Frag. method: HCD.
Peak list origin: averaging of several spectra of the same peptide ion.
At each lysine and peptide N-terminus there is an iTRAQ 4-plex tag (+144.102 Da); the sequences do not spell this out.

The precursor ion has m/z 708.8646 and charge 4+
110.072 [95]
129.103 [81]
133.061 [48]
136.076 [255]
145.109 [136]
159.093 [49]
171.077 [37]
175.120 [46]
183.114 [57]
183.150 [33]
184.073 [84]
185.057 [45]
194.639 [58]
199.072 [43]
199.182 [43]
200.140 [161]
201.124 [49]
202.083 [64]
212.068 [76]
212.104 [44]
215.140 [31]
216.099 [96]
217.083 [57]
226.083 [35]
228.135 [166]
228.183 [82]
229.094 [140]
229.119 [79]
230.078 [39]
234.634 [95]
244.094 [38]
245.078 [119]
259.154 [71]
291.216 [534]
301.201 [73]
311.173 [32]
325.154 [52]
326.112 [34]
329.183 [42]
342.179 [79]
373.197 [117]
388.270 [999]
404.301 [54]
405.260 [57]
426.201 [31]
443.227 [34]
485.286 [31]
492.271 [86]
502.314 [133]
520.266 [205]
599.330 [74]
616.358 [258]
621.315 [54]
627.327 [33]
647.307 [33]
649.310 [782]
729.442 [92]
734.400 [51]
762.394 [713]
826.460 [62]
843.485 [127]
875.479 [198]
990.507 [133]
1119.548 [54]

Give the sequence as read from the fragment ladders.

The neutral mass of the precursor (m/z 708.8646, 4+) is 2831.429 Da.

With water plus a proton (19.018) as the starting point, the y ladder from the C-terminus reads:
y1 291.216: +272.198 = K(+144.10)
y2 388.270: +97.054 = P
y3 502.314: +114.044 = N
y4 616.358: +114.044 = N
y5 729.442: +113.084 = L/I
y6 843.485: +114.043 = N
End of the y ladder to MH+: 1988.95 = a stretch that the mass alone does not identify

b series (read from the N-terminus; start 1.007, a proton):
b1 259.154: +258.147 = N with the terminal +144.10
b2 373.197: +114.043 = N
b3 520.266: +147.069 = F
b4 649.310: +129.044 = E
b5 762.394: +113.084 = L/I
b6 875.479: +113.085 = L/I
b7 990.507: +115.028 = D
b8 1119.548: +129.041 = E

b 1119.548 plus y 843.485 differs from the neutral mass plus two protons by 870.41 = a stretch that the mass alone does not identify

Sequence with mass gaps: NNFELLDE(870.41 Da)NLNNPK. L = Leu or Ile.

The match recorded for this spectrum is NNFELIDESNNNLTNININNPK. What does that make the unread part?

- SNNNLTNI: calculated 870.420, observed 870.41
Whole peptide: calculated 2831.429 Da, measured 2831.429.

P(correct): 99%
Ion assignments:
y2: 388.270
b4: 649.310
b5: 762.394
y1: 291.216
y4: 616.358
b3: 520.266
b6: 875.479
internal-NL: 228.135
internal-NL-CO: 200.140
internal-NN: 229.094
whole tag: 145.109
y3: 502.314
b7: 990.507
y6: 843.485
internal-DE: 245.078
b2: 373.197
internal-TN: 216.099
y5: 729.442
a3: 492.271
internal-SN-H2O: 184.073
internal-ID: 229.119
internal-NNL: 342.179
y4-NH3: 599.330
b1: 259.154
internal-SN: 202.083
y6-NH3: 826.460
y2^2: 194.639
internal-ES: 217.083
b8: 1119.548
a4: 621.315
a5: 734.400
internal-ID-CO: 201.124
internal-NP: 212.104
internal-ES-H2O: 199.072
internal-NLT: 329.183
internal-NNLT: 443.227
internal-NLT-H2O: 311.173
y3-NH3: 485.286
internal-LT: 215.140